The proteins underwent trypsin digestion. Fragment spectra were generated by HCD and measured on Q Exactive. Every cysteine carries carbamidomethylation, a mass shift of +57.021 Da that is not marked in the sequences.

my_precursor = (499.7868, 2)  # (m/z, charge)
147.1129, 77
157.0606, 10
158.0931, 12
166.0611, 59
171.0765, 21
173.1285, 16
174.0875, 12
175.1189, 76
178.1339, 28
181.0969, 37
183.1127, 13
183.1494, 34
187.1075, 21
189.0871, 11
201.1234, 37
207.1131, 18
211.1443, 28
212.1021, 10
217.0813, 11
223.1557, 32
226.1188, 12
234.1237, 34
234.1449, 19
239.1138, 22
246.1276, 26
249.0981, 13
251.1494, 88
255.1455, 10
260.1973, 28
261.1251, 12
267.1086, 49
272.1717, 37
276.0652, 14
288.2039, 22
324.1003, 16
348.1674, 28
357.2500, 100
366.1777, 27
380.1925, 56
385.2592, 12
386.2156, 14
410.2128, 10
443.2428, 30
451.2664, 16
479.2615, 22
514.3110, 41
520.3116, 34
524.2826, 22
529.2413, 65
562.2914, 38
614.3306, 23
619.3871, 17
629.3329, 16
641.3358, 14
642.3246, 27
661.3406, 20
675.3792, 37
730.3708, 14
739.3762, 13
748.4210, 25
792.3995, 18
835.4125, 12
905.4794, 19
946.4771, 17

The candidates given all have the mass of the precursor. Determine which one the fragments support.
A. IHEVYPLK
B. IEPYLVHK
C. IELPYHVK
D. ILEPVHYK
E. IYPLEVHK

Best fit: A

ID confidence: almost certain, 99%
Marked peaks: 147.1129 is y1 | 223.1557 is a2 | 251.1494 is b2 | 260.1973 is y2 | 348.1674 is int HEV-H2O | 357.2500 is y3 | 366.1777 is int HEV | 380.1925 is b3 | 443.2428 is y7 2+ | 451.2664 is a4 | 479.2615 is b4 | 520.3116 is y4 | 529.2413 is int HEVY | 614.3306 is a5 | 619.3871 is y5 | 642.3246 is b5 | 739.3762 is b6 | 748.4210 is y6